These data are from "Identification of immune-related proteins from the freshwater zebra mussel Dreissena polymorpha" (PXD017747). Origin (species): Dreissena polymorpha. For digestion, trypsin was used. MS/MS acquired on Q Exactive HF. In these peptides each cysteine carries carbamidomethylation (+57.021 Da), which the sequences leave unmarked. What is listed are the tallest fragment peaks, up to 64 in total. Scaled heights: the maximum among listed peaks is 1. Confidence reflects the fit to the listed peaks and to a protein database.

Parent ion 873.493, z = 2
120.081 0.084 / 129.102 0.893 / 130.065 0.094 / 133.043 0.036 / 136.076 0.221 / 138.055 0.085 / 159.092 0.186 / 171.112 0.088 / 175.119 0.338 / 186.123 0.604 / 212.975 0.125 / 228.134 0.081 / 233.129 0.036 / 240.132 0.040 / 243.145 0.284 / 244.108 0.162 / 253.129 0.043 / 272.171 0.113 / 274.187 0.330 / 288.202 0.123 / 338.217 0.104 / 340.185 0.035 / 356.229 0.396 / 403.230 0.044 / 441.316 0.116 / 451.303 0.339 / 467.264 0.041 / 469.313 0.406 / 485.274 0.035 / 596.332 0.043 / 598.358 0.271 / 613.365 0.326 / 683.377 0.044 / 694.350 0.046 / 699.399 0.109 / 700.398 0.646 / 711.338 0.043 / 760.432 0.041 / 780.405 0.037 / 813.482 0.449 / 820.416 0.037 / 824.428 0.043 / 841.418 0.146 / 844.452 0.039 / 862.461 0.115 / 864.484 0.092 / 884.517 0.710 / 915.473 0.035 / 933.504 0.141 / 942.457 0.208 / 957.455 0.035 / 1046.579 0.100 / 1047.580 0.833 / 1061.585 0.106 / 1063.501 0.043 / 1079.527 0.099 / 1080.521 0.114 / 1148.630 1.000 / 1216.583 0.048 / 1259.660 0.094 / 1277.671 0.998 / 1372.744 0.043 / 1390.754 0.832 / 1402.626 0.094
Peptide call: LGGKLETYAISPIEVR [99%]
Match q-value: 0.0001 | Protein: Complement component C3 (DPMN_128616, A0A9D4H4B5) | Position in protein: 209-224
Peaks accounted for: y10 = 1148.630, y11 = 1277.671, y9 = 1047.580, y12 = 1390.754, y8 = 884.517, y6 = 700.398, int GK = 186.123, y7 = 813.482, b5 = 469.313, b4 = 356.229, b5-H2O = 451.303, y1 = 175.119, y2 = 274.187, y5 = 613.365, int GGK = 243.145, b6 = 598.358, imm. Y = 136.076, b9 = 933.504, a5 = 441.316, b8 = 862.461, b7 = 699.399, b4-H2O = 338.217, b10 = 1046.579, y11-H2O = 1259.660, precursor-H2O++ = 864.484, b2 = 171.112, b3 = 228.134, y3 = 403.230, y6-NH3 = 683.377, y12-H2O = 1372.744, b8-H2O = 844.452, int PIE = 340.185